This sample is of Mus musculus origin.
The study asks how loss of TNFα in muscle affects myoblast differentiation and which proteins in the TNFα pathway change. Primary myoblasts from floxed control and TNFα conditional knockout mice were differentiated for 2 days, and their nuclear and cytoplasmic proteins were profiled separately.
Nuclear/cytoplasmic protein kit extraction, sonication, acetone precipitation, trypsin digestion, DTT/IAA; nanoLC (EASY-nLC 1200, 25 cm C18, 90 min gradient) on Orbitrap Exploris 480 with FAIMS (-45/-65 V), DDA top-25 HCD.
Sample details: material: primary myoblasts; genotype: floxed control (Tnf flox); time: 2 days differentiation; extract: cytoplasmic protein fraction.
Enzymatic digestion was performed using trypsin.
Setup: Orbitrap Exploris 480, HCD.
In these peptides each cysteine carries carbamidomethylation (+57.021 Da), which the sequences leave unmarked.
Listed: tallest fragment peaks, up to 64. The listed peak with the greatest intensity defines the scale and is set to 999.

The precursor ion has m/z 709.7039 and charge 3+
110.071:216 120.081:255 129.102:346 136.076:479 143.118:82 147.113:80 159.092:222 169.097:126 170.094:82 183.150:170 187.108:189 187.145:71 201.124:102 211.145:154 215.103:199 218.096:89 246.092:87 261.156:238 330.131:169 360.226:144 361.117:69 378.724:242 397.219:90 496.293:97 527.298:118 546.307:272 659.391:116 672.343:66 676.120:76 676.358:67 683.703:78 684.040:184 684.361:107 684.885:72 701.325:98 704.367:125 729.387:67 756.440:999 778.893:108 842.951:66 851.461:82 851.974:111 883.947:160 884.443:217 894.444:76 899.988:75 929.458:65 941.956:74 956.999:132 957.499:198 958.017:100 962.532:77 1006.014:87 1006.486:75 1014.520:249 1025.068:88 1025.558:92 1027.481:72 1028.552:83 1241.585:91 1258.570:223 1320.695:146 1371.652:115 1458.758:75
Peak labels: 147.113: y1 +K, 261.156: y2 +N, 360.226: y3 +V, 546.307: y4 +W, 659.391: y5 +I, 756.440: y6 +P, 378.724: y6 2+, 1320.695: y11, 729.387: y12 2+ +H, 842.951: y14 2+ +NL, 956.999: y16 2+ +DL, 1014.520: y17 2+ +D, 215.103: b2 +VD, 330.131: b3 +D, 894.444: b8, 1258.570: b11 +YSN, 1371.652: b12 +L, 884.443: b15 2+ +PIW, 129.102: y1-H2O, 527.298: y9-NH3 2+, 1006.014: y17-NH3 2+, 187.108: a2, 183.150: internal LP-CO, 211.145: internal LP, 496.293: internal PIWV, 110.071: imm. H, 136.076: imm. Y, 159.092: imm. W, 957.499: y16 2+ 13C
What it could be:
1. VDDLNLHSYSNLPIWVNK, probability 99%
PTMs: none | Formula: C97H147N25O29 | Calculated mass: 2126.0797 Da | Intensity explained: 64% | Bond coverage: 14 of 17 | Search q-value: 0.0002 | From protein: Cytoplasmic dynein 1 heavy chain 1 (Dync1h1, Q9JHU4) | Taxon: Mus musculus | Neutral mass: 2126.090 Da | Cleavage: one end was not made by the enzyme | Order not fixed by the main ion series: N5-L6, Y9-N11